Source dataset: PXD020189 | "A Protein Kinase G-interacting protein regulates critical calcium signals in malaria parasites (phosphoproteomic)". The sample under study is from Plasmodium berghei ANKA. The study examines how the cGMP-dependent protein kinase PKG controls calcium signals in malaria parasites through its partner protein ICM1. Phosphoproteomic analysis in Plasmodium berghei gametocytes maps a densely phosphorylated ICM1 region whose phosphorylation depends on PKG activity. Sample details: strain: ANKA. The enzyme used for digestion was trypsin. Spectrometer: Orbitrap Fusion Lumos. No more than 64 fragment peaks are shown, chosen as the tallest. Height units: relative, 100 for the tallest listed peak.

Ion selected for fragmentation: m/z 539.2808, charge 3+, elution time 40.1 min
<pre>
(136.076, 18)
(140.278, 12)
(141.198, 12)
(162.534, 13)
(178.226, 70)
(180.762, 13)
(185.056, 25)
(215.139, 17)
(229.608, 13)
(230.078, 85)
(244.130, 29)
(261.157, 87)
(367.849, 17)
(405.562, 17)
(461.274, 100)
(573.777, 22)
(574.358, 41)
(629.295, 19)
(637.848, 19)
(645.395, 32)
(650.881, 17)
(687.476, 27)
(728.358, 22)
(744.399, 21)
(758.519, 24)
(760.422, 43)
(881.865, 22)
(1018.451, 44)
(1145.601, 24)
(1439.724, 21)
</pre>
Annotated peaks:
261.157 y2
461.274 y4
574.358 y5
645.395 y6
760.422 y7
230.078 b2
728.358 b6
244.130 y2-NH3
Suggested sequence: DNIKQEQDALSINK
How sure: almost certain, 99%
Molecular formula: C67H114N20O26
Explained intensity: 47%
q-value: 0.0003
Species: Plasmodium berghei
Observed mass: 1614.821 Da